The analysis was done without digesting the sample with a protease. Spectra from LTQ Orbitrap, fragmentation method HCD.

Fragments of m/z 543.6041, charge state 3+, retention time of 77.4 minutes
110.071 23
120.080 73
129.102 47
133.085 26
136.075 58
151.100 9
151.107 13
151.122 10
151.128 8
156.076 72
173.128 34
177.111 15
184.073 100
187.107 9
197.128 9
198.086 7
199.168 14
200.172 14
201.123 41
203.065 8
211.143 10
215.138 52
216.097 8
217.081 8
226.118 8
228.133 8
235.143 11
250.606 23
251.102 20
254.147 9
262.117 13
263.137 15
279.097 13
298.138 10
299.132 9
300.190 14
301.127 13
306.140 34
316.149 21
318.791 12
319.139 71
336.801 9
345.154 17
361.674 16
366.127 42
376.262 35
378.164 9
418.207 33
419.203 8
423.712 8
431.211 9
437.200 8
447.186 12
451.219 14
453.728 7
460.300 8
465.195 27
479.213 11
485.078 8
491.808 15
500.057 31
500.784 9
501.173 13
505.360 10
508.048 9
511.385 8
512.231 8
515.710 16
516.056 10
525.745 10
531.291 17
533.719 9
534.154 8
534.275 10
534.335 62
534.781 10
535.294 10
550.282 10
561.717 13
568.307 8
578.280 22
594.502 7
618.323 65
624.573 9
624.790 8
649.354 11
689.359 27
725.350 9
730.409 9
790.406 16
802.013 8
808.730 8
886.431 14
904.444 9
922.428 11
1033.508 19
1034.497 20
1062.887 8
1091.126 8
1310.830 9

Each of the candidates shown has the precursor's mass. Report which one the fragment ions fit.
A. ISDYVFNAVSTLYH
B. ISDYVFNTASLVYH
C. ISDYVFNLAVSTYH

Answer: B, ISDYVFNTASLVYH. Match counts for b and y ions: 9 for A, 13 for B and 9 for C.

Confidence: very high, 99%
Peak labels: 156.076 = y1 | 319.139 = y2 | 418.207 = y3 | 531.291 = y4 | 618.323 = y5 | 689.359 = y6 | 790.406 = y7 | 904.444 = y8 | 201.123 = b2 | 316.149 = b3 | 479.213 = b4 | 578.280 = b5 | 725.350 = b6 | 301.127 = y2-H2O | 886.431 = y8-H2O | 1033.508 = y9-H2O | 1034.497 = y9-NH3 | 298.138 = b3-H2O | 922.428 = b8-H2O | 173.128 = a2 | 451.219 = a4 | 550.282 = a5 | 300.190 = internal SLV | 366.127 = internal SDY | 378.164 = internal DYV | 465.195 = internal SDYV | 110.071 = imm(H) | 120.080 = imm(F) | 136.075 = imm(Y)